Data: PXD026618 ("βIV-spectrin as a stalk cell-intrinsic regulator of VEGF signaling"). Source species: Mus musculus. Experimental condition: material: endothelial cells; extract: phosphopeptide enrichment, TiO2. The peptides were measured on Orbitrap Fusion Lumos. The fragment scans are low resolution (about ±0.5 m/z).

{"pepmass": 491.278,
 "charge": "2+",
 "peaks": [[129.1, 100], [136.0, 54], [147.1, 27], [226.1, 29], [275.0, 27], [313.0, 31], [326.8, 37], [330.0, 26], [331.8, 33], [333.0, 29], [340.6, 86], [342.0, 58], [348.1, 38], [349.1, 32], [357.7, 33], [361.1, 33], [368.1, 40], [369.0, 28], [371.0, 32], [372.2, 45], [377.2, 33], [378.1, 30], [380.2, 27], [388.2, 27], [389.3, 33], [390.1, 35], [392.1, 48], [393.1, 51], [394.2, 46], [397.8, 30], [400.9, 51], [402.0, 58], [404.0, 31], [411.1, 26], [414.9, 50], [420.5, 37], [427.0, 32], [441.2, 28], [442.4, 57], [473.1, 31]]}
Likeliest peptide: KPSKS[Phospho]VKK
P(correct): 0.45
Runners-up: KPS[Phospho]KSVKK (confidence 0.35); other (confidence 0.20)
The fragments leave the site open.
Neutral mass: 980.541 Da
Interpreted peaks for the first candidate:
* 147.1 = y1
* 226.1 = b2
* 330.0 = y6-H3PO4++
* 441.2 = b4
* 442.4 = parent-H3PO4++